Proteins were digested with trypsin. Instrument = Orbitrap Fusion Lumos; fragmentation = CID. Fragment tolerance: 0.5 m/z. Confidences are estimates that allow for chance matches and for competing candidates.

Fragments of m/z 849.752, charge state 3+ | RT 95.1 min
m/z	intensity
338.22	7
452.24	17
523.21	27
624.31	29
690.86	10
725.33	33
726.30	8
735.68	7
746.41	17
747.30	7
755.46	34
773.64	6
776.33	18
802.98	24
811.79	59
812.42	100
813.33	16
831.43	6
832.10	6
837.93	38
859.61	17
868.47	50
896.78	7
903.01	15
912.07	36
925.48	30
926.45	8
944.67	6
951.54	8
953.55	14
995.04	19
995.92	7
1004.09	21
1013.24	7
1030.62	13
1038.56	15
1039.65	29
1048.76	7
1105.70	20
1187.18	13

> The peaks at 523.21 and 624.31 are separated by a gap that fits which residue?
Gap of 101.10 observed, consistent with residue mass 101.05 for threonine (T).

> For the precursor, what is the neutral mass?
Using (m/z − 1.00728) × 3, the mass is 2546.234 Da.

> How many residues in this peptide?
Length: 20 residues.

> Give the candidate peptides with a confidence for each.
DGVNK(+229.16)DYEETELISTTANYR
Probability correct: 99%
Lower-ranked matches: none found

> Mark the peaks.
338.22,y2+
452.24,y3+
523.21,y4+
624.31,y5+
725.33,y6+
726.30,y6+ 13C
746.41,b11-H2O++
755.46,b11++
802.98,b12-H2O++
811.79,b12++ or y19+++
812.42,y7+
813.33,y7+ 13C
859.61,b13-H2O++
868.47,b13++
903.01,y15++ or b14-H2O++
912.07,b14++
925.48,y8+
926.45,y8+ 13C
953.55,b15-H2O++
1004.09,b16-H2O++
1013.24,b16++
1038.56,y9+
1039.65,b17-H2O++
1048.76,b17++
1105.70,b18++
1187.18,b19++

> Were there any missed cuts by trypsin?
The peptide has 1, after K5.